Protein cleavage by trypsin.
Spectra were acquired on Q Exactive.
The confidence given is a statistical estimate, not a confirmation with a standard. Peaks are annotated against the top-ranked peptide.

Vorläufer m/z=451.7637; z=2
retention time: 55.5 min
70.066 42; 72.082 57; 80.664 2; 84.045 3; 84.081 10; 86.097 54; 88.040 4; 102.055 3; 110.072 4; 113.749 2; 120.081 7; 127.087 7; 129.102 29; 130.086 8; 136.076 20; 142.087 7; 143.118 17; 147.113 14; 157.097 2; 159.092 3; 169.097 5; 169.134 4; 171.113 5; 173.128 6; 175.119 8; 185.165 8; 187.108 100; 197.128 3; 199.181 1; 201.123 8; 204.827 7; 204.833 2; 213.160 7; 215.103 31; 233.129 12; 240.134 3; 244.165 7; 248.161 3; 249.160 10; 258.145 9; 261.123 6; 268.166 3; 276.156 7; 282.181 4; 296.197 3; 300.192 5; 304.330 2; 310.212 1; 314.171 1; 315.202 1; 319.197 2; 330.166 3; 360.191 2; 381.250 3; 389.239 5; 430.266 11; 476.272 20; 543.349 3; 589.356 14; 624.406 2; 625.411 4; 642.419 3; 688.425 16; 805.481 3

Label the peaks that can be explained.
a2	187.11
immonium V	72.08
immonium L/I	86.10
b2	215.10
y1-H2O	129.10
y4	476.27
y6	688.43
y5	589.36
y1	147.11
immonium K-NH3	84.08
y2-H2O	258.15
internal IS	201.12
internal VI-CO	185.17
y1-NH3	130.09
internal VI	213.16
y2	276.16
internal IS-CO	173.13
y3	389.24
internal VIS	300.19
internal VIS-H2O	282.18
a1	88.04
immonium E-H2O	84.05
immonium E	102.06
internal SLE	330.17
b3	314.17

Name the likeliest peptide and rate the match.
DVVISLEK
Confidence in the match: 0.99
Also possible: -

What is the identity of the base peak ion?
The peak at m/z 187.108 is assigned to a2, which represents the first 2 residues (DV), charge 1+, minus CO.

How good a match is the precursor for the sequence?
The calculated m/z comes out at 451.7633, for an error of +0.9 ppm.

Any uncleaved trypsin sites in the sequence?
Count: 0.

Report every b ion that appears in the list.
b2 and b3.